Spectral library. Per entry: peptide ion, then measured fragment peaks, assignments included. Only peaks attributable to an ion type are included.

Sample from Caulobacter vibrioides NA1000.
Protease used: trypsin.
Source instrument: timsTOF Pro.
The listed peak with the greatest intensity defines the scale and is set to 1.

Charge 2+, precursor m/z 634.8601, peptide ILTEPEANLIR
#1 812.461/1.000 y7
#2 1042.551/0.399 y9
#3 941.504/0.118 y8
#4 1268.722/0.095 precursor
#5 439.254/0.093 b4-H2O
#6 1155.640/0.085 y10
#7 310.212/0.065 b3-H2O
#8 715.410/0.060 y6
#9 328.224/0.060 b3
#10 457.263/0.055 b4
#11 1024.537/0.054 y9-H2O
#12 586.364/0.046 y5
#13 1137.615/0.044 y10-H2O
#14 227.174/0.034 b2
#15 429.272/0.025 a4
#16 515.331/0.023 y4
#17 344.181/0.019 internal LTE
#18 231.097/0.017 internal TE
#19 401.284/0.014 y3
#20 288.203/0.011 y2
#21 795.447/0.011 y7-NH3
#22 326.168/0.010 internal LTE-H2O
Estimated probability: 0.99

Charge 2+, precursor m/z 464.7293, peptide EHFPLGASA
#1 414.176/1.000 b3
#2 752.370/0.676 b7
#3 681.334/0.596 b6
#4 396.169/0.361 b3-H2O
#5 624.311/0.300 b5
#6 267.106/0.248 b2
#7 249.096/0.213 b2-H2O
#8 663.331/0.131 b6-H2O
#9 287.135/0.101 y4-H2O
#10 415.231/0.086 internal FPLG
#11 511.226/0.057 b4
Estimated probability: 0.99

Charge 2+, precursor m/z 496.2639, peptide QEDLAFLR
#1 506.309/1.000 y4
#2 734.414/0.627 y6
#3 435.270/0.591 y3
#4 356.110/0.486 b3-NH3
#5 619.391/0.482 y5
#6 355.120/0.438 b3-H2O
#7 469.192/0.247 b4-NH3
#8 686.306/0.209 b6-H2O
#9 288.202/0.156 y2
#10 540.236/0.154 b5-NH3
#11 373.130/0.143 b3
#12 863.457/0.132 y7
#13 300.153/0.119 internal DLA
#14 468.208/0.104 b4-H2O
#15 716.415/0.060 y6-H2O
#16 258.108/0.058 b2
#17 418.239/0.058 y3-NH3
Estimated probability: 0.99

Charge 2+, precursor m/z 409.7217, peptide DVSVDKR
#1 604.341/1.000 y5
#2 303.213/0.384 y2
#3 418.241/0.170 y3
#4 517.309/0.109 y4
#5 703.409/0.031 y6
#6 286.187/0.024 y2-NH3
#7 302.135/0.023 b3
#8 284.123/0.018 b3-H2O
#9 818.438/0.017 precursor
#10 500.283/0.011 y4-NH3
Estimated probability: 0.99